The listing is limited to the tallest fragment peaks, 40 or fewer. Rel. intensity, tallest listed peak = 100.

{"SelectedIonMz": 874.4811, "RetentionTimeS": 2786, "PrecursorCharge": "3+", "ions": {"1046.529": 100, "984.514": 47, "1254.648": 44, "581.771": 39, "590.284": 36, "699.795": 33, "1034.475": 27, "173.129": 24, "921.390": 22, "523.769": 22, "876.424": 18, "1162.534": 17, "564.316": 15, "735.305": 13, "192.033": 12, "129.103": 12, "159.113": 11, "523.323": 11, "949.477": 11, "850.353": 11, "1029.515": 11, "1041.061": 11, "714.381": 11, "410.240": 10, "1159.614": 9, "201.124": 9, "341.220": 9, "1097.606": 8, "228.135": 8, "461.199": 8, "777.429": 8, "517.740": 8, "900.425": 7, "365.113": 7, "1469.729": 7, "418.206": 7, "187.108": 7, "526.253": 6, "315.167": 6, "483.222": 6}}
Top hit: TVGGILLPTTAQSKPQGGEVVAVGEGR
Certainty: probable, 90%
Runners-up: -
PTMs: none
Error: +1.2 ppm
Bonds covered: 7 of 26
Measured neutral mass: 2620.421 Da
Order not shown by the fragments: T1-V2, P8-K14, P15-V23, G24-R27
Assigned peaks: {"a2+": 173.129, "b2+": 201.124, "int GGI": 228.135, "b4+": 315.167, "int GGIL": 341.220, "b5-H2O+": 410.240, "y4+": 418.206, "b6-H2O+": 523.323, "y20++": 984.514, "y21++": 1041.061, "y22++": 1097.606, "y13+": 1254.648}

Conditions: Digested with trypsin. How were the ions fragmented? By HCD.